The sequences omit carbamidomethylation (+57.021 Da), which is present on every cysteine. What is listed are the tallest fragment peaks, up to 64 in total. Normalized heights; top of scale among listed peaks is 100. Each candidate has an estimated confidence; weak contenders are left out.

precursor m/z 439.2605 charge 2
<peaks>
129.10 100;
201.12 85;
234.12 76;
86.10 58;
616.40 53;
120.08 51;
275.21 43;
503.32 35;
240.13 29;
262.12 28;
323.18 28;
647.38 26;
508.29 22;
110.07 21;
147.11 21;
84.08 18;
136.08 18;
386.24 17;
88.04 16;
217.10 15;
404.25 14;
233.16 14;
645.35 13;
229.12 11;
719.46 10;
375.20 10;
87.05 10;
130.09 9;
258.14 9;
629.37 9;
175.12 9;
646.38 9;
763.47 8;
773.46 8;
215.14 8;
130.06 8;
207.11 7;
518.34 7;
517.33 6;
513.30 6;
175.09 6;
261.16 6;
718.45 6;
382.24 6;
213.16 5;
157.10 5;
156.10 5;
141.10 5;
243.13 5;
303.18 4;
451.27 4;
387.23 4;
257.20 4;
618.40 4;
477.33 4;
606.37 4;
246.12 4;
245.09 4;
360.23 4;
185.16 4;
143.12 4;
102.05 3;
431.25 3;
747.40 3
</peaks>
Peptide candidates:
#1 NFIVEKK [99%]
Modifications: none
Chemical formula: C41H68N10O11
Precursor mass error: -0.5 ppm
Cleavages seen: 6 of 6
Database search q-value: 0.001
Precursor neutral mass: 876.506 Da
Order taken from the database: none
Fragment matches: 147.11 y1, 275.21 y2, 404.25 y3, 503.32 y4, 616.40 y5, 763.47 y6, 382.24 y6(2+), 262.12 b2, 375.20 b3, 129.10 y1-18, 130.09 y1-17, 257.20 y2-18, 386.24 y3-18, 245.09 b2-17, 87.05 a1, 234.12 a2, 185.16 internal IV-28, 201.12 internal VE-28, 213.16 internal IV, 229.12 internal VE, 233.16 internal FI-28, 240.13 internal EK-18, 258.14 internal EK, 261.16 internal FI, 84.08 K-17 immonium, 86.10 L/I immonium, 102.05 E immonium, 120.08 F immonium

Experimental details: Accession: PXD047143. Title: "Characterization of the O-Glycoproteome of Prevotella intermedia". The sample originates from Prevotella intermedia ATCC 25611 = DSM 20706. The sample: strain: ATCC 25611. Proteins were proteolysed with trypsin. Data were collected on Orbitrap Fusion Lumos.